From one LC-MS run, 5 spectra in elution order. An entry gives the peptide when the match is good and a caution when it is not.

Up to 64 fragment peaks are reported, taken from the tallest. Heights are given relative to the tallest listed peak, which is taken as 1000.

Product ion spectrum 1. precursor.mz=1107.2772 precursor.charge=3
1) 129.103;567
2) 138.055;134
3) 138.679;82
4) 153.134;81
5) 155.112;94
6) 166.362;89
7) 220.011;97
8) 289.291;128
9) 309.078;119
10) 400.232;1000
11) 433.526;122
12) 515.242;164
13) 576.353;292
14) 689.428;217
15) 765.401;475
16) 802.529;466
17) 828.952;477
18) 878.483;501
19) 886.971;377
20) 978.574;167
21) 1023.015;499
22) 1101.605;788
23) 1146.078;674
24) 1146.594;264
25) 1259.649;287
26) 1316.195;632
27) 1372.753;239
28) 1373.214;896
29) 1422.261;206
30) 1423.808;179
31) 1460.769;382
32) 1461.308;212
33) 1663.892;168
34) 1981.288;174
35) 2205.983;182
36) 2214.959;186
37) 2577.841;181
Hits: {"YGKKVLINLFVGTDDKNSVNHVIHIDQPR": "90%"}
Precursor mass error: +7.9 ppm | Order not fixed by the main ion series: Y1-K4, N8-L9, F10-V11, G12-D15, K16-V22, H24-D26, Q27-R29
Ion assignments: 400.232 (y3+) | 1101.605 (precursor-NH3+++) | 1146.078 (y20++) | 1316.195 (y23++) | 878.483 (y7+) | 1023.015 (y18++) | 828.952 (y14++) | 765.401 (y6+) | 802.529 (b7+) | 1460.769 (b26++) | 576.353 (b5+) | 1259.649 (y22++) | 1372.753 (y24++) | 689.428 (b6+) | 1422.261 (y25++) | 1663.892 (b15+)

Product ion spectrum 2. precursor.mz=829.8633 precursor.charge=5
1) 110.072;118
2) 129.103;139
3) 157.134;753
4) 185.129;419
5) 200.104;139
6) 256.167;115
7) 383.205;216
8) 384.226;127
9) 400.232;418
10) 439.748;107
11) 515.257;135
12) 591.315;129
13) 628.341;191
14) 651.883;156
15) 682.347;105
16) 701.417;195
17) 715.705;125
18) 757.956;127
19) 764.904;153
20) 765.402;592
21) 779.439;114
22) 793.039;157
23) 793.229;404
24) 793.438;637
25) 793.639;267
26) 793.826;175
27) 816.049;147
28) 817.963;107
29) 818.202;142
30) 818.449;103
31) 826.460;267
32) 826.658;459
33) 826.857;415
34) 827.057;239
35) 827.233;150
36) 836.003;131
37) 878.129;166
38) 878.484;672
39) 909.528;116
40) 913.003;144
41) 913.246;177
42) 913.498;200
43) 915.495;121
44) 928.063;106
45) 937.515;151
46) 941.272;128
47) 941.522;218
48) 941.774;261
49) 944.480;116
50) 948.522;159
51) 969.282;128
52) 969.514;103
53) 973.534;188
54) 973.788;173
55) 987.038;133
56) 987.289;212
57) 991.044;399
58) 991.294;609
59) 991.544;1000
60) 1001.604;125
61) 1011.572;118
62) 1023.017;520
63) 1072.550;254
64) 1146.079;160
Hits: {"AIAQLNSKYGKKVLINLFVGTDDKNSVNHVIHIDQPR": "90%"}
Precursor mass error: +6.2 ppm | Order not fixed by the main ion series: A1-I2, L5-K12, I15-L17, G20-D22, D23-K24, N25-V30, Q35-R37
Ion assignments: 157.134 (a2+) | 878.484 (y7+) | 765.402 (y6+) | 1023.017 (y18++) | 826.658 (precursor-NH3^5 isotope) | 185.129 (b2+) | 400.232 (y3+) | 826.857 (precursor-NH3^5 2nd isotope) | 826.460 (precursor-NH3^5) | 1072.550 (y19++) | 827.057 (precursor-NH3^5 3rd isotope) | 383.205 (y6++) | 701.417 (b13++) | 628.341 (y5+) | 1146.079 (y20++) | 948.522 (y25+++) | 793.039 (y35^5) | 651.883 (b12++) | 764.904 (y13++) | 200.104 (AQ internal) | 515.257 (y4+) | 591.315 (y15+++) | 384.226 (b4+) | 757.956 (b14++) | 1001.604 (b18++) | 915.495 (y24+++) | 110.072 (H immonium) | 256.167 (b3+) | 439.748 (y7++) | 928.063 (b17++) | 682.347 (y18+++)

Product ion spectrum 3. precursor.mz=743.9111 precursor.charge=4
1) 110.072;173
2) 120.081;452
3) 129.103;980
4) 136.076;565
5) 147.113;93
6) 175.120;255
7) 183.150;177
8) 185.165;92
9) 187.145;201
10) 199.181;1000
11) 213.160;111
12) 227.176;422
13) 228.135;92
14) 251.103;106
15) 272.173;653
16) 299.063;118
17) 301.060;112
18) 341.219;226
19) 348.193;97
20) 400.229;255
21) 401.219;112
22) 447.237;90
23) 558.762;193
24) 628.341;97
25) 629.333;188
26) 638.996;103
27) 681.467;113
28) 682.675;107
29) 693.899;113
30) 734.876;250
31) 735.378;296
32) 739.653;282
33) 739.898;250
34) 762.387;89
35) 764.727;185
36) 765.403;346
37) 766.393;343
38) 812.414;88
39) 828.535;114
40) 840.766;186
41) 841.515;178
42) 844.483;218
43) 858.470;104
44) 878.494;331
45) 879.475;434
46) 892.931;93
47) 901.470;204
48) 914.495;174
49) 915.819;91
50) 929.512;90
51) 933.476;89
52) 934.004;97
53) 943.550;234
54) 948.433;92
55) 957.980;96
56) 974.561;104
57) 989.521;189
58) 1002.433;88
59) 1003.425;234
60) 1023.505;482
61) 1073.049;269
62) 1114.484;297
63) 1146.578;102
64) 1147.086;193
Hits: {"KVLINLFVGTDDKNSVNHVIHIDQ(+0.98)PR": "80%"}
Ion assignments: 272.173 (y2+) | 1023.505 (y18++) | 120.081 (F immonium) | 879.475 (y7+) | 765.403 (y13++) | 766.393 (y6+) | 739.653 (precursor-NH3++++) | 1073.049 (y19++) | 175.120 (y1+) | 739.898 (precursor-NH3++++ isotope) | 341.219 (LIN internal) | 1147.086 (y20++ isotope) | 989.521 (b18-NH3++) | 629.333 (y5+) | 764.727 (y20+++) | 110.072 (H immonium) | 828.535 (b7+) | 681.467 (b6+) | 401.219 (y3+) | 682.675 (y18+++) | 1146.578 (y20++) | 915.819 (y24+++) | 929.512 (b17++)

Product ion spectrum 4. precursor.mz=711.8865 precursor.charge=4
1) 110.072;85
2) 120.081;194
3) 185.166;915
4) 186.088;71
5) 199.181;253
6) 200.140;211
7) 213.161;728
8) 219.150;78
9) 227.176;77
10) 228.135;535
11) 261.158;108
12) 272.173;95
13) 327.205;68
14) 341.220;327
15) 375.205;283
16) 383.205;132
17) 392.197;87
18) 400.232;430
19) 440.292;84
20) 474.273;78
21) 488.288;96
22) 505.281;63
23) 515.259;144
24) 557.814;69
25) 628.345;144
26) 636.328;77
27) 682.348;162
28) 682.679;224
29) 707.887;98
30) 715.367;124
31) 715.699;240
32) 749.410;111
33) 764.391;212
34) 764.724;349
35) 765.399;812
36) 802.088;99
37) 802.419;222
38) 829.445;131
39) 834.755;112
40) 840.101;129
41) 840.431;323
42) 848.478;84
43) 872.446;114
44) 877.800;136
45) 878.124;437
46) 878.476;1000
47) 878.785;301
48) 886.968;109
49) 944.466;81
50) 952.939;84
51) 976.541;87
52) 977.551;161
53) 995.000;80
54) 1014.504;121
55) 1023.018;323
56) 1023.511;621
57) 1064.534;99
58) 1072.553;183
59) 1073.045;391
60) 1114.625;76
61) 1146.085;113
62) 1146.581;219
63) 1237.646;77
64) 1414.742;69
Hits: {"VLINLFVGTDDKN(+0.98)SVNHVIHIDQPR": "90%", "VLINLFVGTDDKNSVN(+0.98)HVIHIDQPR": "5%"}
Precursor mass error: +8.4 ppm | Order not fixed by the main ion series: V1-L2, K12-N13, S14-N16, P24-R25
Ion assignments (top candidate): 878.476 (y7+) | 185.166 (a2+) | 765.399 (y6+) | 213.161 (b2+) | 1023.511 (y18++) | 228.135 (IN internal) | 878.124 (y23+++) | 400.232 (y3+) | 1073.045 (y19++) | 764.724 (y20+++) | 341.220 (LIN internal) | 840.431 (y22+++) | 375.205 (NLF internal) | 199.181 (LI-CO internal) | 715.699 (y19+++) | 682.679 (y18+++) | 802.419 (y21+++) | 1146.581 (y20++) | 200.140 (IN-CO internal) | 120.081 (F immonium) | 977.551 (y8+) | 628.345 (y5+) | 515.259 (y4+) | 383.205 (y6++) | 829.445 (y14++) | 1014.504 (y18-H2O++) | 886.968 (y15++) | 1064.534 (y19-NH3++) | 707.887 (y12++) | 488.288 (INLF internal) | 272.173 (y2+) | 110.072 (H immonium) | 440.292 (b4+) | 944.466 (y16++) | 995.000 (y17++) | 474.273 (NLFV internal) | 227.176 (LI internal) | 1114.625 (y9+) | 557.814 (y9++) | 1414.742 (y12+)

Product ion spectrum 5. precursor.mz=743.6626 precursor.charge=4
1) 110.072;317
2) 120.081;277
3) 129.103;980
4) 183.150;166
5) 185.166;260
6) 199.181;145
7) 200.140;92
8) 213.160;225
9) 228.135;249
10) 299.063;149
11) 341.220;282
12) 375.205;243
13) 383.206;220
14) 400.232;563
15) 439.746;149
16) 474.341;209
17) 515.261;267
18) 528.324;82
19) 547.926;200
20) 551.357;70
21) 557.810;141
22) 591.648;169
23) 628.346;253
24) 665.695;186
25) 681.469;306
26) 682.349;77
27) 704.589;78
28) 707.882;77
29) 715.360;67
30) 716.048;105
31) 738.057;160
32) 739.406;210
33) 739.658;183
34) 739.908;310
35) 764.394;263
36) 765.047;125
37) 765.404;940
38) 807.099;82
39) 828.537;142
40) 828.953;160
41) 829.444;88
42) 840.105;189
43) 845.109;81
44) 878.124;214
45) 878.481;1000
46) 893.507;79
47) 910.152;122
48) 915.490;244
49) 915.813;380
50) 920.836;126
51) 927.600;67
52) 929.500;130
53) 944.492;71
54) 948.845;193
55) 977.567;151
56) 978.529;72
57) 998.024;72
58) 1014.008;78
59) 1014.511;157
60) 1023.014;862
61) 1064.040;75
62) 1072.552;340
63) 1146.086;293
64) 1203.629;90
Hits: {"KVLINLFVGTDDKNSVNHVIHIDQPR": "99%"}
Precursor mass error: +5.8 ppm | Order not fixed by the main ion series: K1-V2, N5-L6, G9-D12, K13-N14, S15-N17, Q24-R26
Ion assignments: 878.481 (y7+) | 765.404 (y6+) | 1023.014 (y18++) | 400.232 (y3+) | 1072.552 (y19++) | 110.072 (H immonium) | 739.908 (precursor-NH3++++ 2nd isotope) | 681.469 (b6+) | 1146.086 (y20++) | 341.220 (LIN internal) | 120.081 (F immonium) | 515.261 (y4+) | 764.394 (y20+++) | 185.166 (VL-CO internal) | 628.346 (y5+) | 228.135 (IN internal) | 915.490 (y24+++) | 375.205 (NLF internal) | 213.160 (VL internal) | 383.206 (y6++) | 739.406 (precursor-NH3++++) | 840.105 (y22+++) | 665.695 (b18+++) | 739.658 (precursor-NH3++++ isotope) | 828.953 (y14++) | 1014.511 (y18-NH3++) | 977.567 (y8+) | 439.746 (y7++) | 828.537 (b7+) | 557.810 (y9++) | 929.500 (b17++) | 200.140 (IN-CO internal) | 1014.008 (y18-H2O++) | 682.349 (y18+++) | 707.882 (y12++) | 1064.040 (y19-NH3++) | 998.024 (b18++) | 551.357 (b5-NH3+) | 715.360 (y19+++) | 927.600 (b8+)

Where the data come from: Sampled organism(s): Homo sapiens. Cleavage enzyme: trypsin. Fragmentation by HCD.